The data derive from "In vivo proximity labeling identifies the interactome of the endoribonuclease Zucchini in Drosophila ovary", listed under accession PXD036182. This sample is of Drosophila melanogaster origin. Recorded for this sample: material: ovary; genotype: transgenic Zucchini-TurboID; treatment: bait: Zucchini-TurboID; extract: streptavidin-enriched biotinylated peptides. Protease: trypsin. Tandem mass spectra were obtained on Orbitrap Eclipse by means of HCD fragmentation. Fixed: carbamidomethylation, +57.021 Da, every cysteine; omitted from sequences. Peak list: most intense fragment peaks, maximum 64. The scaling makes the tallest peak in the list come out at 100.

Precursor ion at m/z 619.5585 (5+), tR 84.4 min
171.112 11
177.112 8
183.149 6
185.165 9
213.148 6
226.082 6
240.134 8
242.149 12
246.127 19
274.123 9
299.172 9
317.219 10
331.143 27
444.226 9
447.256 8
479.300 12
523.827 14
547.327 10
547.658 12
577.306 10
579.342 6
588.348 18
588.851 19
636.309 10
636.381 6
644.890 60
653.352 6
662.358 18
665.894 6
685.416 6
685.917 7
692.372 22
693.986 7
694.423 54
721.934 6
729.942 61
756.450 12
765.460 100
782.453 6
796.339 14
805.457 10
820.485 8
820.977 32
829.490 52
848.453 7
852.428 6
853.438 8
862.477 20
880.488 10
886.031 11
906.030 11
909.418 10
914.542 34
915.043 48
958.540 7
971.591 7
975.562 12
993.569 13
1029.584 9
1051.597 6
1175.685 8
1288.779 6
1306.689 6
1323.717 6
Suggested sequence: ENQKPLLGICLGLQAAVIEFARNKLGLK (90%)
Molecular formula: C139H237N39O38S
Precursor mass error: +0.9 ppm
Explained intensity: 81%
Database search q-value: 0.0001
Taxon: Drosophila melanogaster
Observed mass: 3092.756 Da
Residues the ladder does not order: E1-G8, F20-L25, G26-K28
Peak assignments: 171.112 int LG | 226.082 b2-H2O | 242.149 int LQ | 246.127 int IC-CO | 274.123 int IC | 299.172 int GLQ | 317.219 y3 | 331.143 int GIC | 444.226 int LGIC | 523.827 y9²⁺ | 577.306 b10²⁺ | 579.342 y10-H2O²⁺ | 588.348 y10²⁺ | 588.851 y10²⁺ iso1 | 636.381 y11-NH3²⁺ | 644.890 y11²⁺ | 653.352 b12-H2O²⁺ | 662.358 b12²⁺ | 685.416 y12-H2O²⁺ | 685.917 y12-NH3²⁺ | 692.372 b6-H2O | 694.423 y12²⁺ | 729.942 y13²⁺ | 756.450 y14-H2O²⁺ | 765.460 y14²⁺ | 805.457 b7-H2O | 820.485 y15-H2O²⁺ | 820.977 y15-NH3²⁺ | 829.490 y15²⁺ | 862.477 b8-H2O | 880.488 b8 | 886.031 y16²⁺ | 906.030 y17-NH3²⁺ | 914.542 y17²⁺ | 915.043 y17²⁺ iso1 | 975.562 b9-H2O | 993.569 b9 | 1175.685 y10 | 1288.779 y11 | 1306.689 b12-NH3 | 1323.717 b12